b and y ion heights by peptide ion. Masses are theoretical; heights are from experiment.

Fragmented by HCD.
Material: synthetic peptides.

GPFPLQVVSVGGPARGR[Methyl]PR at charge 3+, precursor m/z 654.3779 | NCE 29
Mz 155.081 intensity 30 label b2
Mz 302.150 intensity 11 label b3
Mz 399.203 intensity 2 label b4
Mz 469.276 intensity 3 label y9(2+)
Mz 512.287 intensity 2 label b5
Mz 518.810 intensity 3 label y10(2+)
Mz 562.326 intensity 11 label y11(2+)
Mz 611.860 intensity 27 label y12(2+)
Mz 640.345 intensity 2 label b6
Mz 661.394 intensity 33 label y13(2+)
Mz 725.423 intensity 39 label y14(2+)
Mz 739.414 intensity 2 label b7
Mz 781.966 intensity 16 label y15(2+)
Mz 830.492 intensity 100 label y16(2+)
Mz 904.026 intensity 18 label y17(2+)

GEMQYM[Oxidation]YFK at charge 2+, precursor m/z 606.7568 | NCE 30
Mz 147.113 intensity 27 label y1
Mz 187.071 intensity 58 label b2
Mz 294.181 intensity 22 label y2
Mz 318.112 intensity 10 label b3
Mz 446.170 intensity 2 label b4
Mz 448.205 intensity 4 label y6(2+)
Mz 457.245 intensity 27 label y3
Mz 513.725 intensity 14 label y7(2+)
Mz 604.280 intensity 29 label y4
Mz 609.234 intensity 2 label b5
Mz 756.269 intensity 2 label b6
Mz 767.343 intensity 100 label y5
Mz 895.402 intensity 57 label y6
Mz 1026.442 intensity 44 label y7

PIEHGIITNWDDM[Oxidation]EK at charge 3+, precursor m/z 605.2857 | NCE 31
Mz 147.113 intensity 34 label y1
Mz 211.144 intensity 11 label b2
Mz 239.126 intensity 5 label b4(2+)
Mz 267.637 intensity 16 label b5(2+)
Mz 276.155 intensity 6 label y2
Mz 324.179 intensity 37 label b6(2+)
Mz 340.187 intensity 8 label b3
Mz 380.721 intensity 18 label b7(2+)
Mz 420.166 intensity 5 label y6(2+)
Mz 423.191 intensity 15 label y3
Mz 431.245 intensity 13 label b8(2+)
Mz 477.246 intensity 11 label b4
Mz 488.267 intensity 10 label b9(2+)
Mz 527.711 intensity 2 label y8(2+)
Mz 534.267 intensity 61 label b5
Mz 538.218 intensity 29 label y4
Mz 581.306 intensity 3 label b10(2+)
Mz 647.351 intensity 100 label b6
Mz 653.245 intensity 65 label y5
Mz 760.435 intensity 27 label b7
Mz 839.324 intensity 44 label y6
Mz 861.483 intensity 5 label b8
Mz 953.367 intensity 23 label y7
Mz 975.526 intensity 16 label b9
Mz 1054.415 intensity 21 label y8
Mz 1167.499 intensity 5 label y9

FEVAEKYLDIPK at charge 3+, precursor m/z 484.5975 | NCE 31
Mz 147.113 intensity 27 label y1
Mz 244.166 intensity 100 label y2
Mz 277.118 intensity 56 label b2
Mz 357.250 intensity 19 label y3
Mz 374.716 intensity 1 label y6(2+)
Mz 376.187 intensity 6 label b3
Mz 438.763 intensity 9 label y7(2+)
Mz 447.224 intensity 2 label b4
Mz 472.277 intensity 11 label y4
Mz 503.284 intensity 7 label y8(2+)
Mz 538.803 intensity 34 label y9(2+)
Mz 548.271 intensity 1 label b9(2+)
Mz 585.361 intensity 14 label y5
Mz 588.337 intensity 54 label y10(2+)
Mz 652.858 intensity 19 label y11(2+)
Mz 748.424 intensity 20 label y6
Mz 876.519 intensity 8 label y7
Mz 1005.562 intensity 5 label y8
Mz 1076.599 intensity 5 label y9
Mz 1095.536 intensity 3 label b9

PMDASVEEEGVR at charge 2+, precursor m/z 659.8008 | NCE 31
Mz 175.119 intensity 21 label y1
Mz 229.101 intensity 31 label b2
Mz 331.209 intensity 12 label y3
Mz 344.127 intensity 58 label b3
Mz 415.165 intensity 28 label b4
Mz 460.251 intensity 11 label y4
Mz 502.197 intensity 11 label b5
Mz 589.294 intensity 16 label y5
Mz 718.337 intensity 41 label y6
Mz 730.308 intensity 2 label b7
Mz 817.405 intensity 28 label y7
Mz 859.350 intensity 2 label b8
Mz 904.437 intensity 56 label y8
Mz 975.474 intensity 34 label y9
Mz 1090.501 intensity 100 label y10
Mz 1221.542 intensity 40 label y11

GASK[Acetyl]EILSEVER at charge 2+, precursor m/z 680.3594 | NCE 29
Mz 129.066 intensity 5 label b2
Mz 175.119 intensity 12 label y1
Mz 216.098 intensity 3 label b3
Mz 304.162 intensity 10 label y2
Mz 386.203 intensity 6 label b4
Mz 403.230 intensity 11 label y3
Mz 515.246 intensity 16 label b5
Mz 532.273 intensity 16 label y4
Mz 572.814 intensity 13 label y9(2+)
Mz 593.304 intensity 2 label b11(2+)
Mz 616.330 intensity 10 label y10(2+)
Mz 619.305 intensity 82 label y5
Mz 628.330 intensity 13 label b6
Mz 732.389 intensity 96 label y6
Mz 741.414 intensity 6 label b7
Mz 828.446 intensity 3 label b8
Mz 845.473 intensity 82 label y7
Mz 957.489 intensity 2 label b9
Mz 974.515 intensity 100 label y8
Mz 1144.621 intensity 10 label y9
Mz 1231.653 intensity 6 label y10